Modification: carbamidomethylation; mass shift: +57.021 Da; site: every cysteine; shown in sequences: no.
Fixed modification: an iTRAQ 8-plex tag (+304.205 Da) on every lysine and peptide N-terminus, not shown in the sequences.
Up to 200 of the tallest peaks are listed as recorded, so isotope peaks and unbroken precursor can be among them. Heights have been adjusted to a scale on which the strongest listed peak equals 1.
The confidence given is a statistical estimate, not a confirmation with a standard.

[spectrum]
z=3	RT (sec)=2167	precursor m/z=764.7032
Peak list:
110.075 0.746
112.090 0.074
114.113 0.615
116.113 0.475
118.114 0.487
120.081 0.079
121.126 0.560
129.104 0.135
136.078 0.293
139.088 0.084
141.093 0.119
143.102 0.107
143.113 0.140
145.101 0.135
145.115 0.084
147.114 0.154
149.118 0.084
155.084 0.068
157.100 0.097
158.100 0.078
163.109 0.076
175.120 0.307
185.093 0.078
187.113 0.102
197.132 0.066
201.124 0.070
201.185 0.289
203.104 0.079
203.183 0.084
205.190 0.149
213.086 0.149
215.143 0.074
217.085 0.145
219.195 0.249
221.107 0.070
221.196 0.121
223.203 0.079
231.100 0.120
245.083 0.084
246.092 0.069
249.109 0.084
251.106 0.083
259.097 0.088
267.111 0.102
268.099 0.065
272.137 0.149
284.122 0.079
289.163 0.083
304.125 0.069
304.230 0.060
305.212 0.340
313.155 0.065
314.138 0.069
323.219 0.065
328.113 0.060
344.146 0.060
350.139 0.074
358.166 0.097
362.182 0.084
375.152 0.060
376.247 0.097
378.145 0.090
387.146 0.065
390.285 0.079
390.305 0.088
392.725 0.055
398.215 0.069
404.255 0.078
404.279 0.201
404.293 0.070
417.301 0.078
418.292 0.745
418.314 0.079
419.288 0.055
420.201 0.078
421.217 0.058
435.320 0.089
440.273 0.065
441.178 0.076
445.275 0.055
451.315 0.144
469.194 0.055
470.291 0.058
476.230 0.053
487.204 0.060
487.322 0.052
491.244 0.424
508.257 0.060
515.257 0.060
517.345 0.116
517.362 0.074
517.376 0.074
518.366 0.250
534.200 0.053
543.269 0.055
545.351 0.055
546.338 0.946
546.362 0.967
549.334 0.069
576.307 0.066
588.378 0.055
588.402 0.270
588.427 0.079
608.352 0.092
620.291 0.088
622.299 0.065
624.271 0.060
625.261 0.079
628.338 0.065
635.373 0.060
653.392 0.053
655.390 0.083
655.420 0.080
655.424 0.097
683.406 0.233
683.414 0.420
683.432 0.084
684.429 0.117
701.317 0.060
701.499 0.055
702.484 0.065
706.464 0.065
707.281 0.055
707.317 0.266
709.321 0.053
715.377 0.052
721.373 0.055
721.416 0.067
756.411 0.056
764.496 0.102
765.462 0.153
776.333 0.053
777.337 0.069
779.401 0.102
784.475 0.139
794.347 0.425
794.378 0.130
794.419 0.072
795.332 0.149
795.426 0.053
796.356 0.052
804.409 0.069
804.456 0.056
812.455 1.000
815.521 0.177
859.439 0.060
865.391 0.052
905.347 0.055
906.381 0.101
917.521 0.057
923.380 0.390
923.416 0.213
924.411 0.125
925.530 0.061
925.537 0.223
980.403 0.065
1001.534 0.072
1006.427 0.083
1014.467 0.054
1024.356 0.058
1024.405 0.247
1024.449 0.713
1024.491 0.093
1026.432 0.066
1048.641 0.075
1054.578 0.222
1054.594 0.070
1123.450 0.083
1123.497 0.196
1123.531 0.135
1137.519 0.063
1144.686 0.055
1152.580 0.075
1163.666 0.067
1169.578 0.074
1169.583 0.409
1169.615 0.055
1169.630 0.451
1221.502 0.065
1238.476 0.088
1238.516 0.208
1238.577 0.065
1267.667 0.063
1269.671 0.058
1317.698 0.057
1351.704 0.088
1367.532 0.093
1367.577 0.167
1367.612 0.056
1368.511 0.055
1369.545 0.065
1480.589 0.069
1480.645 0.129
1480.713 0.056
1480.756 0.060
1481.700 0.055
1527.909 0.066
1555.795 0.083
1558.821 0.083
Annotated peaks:
175.12  y1+ +R
289.16  y2+ +N
420.20  y3+ +M
491.24  y4+ +A
620.29  y5+ +E
707.32  y6+ +S
794.35  y7+ +S
923.38  y8+ +E
1024.45  y9+ +T
1123.50  y10+ +V
1238.52  y11+ +D
1367.58  y12+ +E
1480.65  y13+ +L
418.29  b1+ +L
546.36  b2+ +Q
683.41  b3+ +H
812.46  b4+ +E
925.54  b5+ +L
1054.58  b6+ +E
1169.63  b7+ +D
272.14  y2-NH3+
776.33  y7-H2O+
1006.43  y9-H2O+
1221.50  y11-NH3+
796.36  y14-H2O++
398.22  b4-NH3++
1152.58  b7-NH3+
576.31  b7-H2O++
1351.70  b9-H2O+
1480.76  b10-H2O+
390.31  a1+
518.37  a2+
655.42  a3+
201.12  internal VT
246.09  internal MN
267.11  internal HE
344.15  internal EDV
375.15  internal SSEA
487.20  internal ELED
305.21  cleaved tag
114.11  reporter
116.11  reporter
118.11  reporter
Top candidate: LQHELEDVTESSEAMNR [99%]
Modifications: only the fixed ones
Formula: C87[13C]7H154N27[15N]O36S
Backbone bonds with an ion: 16 of 16
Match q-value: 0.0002
Organism: Felis catus
Order taken from the database: none

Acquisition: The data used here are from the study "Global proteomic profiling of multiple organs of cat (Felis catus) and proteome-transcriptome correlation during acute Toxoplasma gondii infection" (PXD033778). organism=Felis catus. Experimental condition: time: 7 days post-infection. Protease: trypsin. The measurements were made on TripleTOF 5600.